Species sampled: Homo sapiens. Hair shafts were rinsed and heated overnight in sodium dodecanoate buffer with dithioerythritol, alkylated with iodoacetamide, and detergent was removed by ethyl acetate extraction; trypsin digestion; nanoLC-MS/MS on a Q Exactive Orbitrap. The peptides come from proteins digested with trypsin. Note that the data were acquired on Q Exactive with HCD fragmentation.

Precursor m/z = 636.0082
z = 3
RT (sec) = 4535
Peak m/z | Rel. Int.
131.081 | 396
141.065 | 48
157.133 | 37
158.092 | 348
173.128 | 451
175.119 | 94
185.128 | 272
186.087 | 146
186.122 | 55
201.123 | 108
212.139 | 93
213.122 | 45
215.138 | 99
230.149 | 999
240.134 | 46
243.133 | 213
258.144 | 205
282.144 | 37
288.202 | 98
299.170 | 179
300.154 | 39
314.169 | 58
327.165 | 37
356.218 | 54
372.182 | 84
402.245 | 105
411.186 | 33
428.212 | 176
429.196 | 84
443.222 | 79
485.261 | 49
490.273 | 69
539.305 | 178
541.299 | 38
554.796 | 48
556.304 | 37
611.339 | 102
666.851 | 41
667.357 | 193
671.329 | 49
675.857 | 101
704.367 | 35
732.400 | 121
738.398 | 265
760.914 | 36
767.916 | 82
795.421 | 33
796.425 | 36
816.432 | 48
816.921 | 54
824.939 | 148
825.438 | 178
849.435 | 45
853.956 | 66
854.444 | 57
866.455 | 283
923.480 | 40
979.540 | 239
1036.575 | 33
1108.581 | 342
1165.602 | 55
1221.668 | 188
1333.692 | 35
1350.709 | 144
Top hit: (cam)-TVNALEIELQAQHNLR
Posterior probability: 70%
Precursor neutral mass: 1905.003 Da
Fragment annotation:
- 131.08: a1
- 157.13: internal AL-CO
- 158.09: y1-NH3
- 175.12: y1
- 185.13: internal AL
- 186.09: internal NA
- 215.14: internal LE-CO
- 230.15: a2
- 240.13: b2-H2O
- 243.13: internal LE
- 258.14: b2
- 288.20: y2
- 299.17: internal NAL
- 314.17: internal ALE
- 356.22: internal LEI
- 372.18: b3
- 402.25: y3
- 428.21: internal NALE
- 443.22: b4
- 485.26: internal LEIE
- 490.27: y8(2+)
- 539.31: y4
- 554.80: y9(2+)
- 556.30: b5
- 611.34: y10(2+)
- 666.85: y11-H2O(2+)
- 667.36: y5
- 675.86: y11(2+)
- 732.40: y12(2+)
- 738.40: y6
- 767.92: y13(2+)
- 816.43: y14-NH3(2+)
- 824.94: y14(2+)
- 825.44: y14(2+) 13C
- 849.44: y7-NH3
- 866.46: y7
- 979.54: y8
- 1108.58: y9
- 1221.67: y10
- 1333.69: y11-NH3
- 1350.71: y11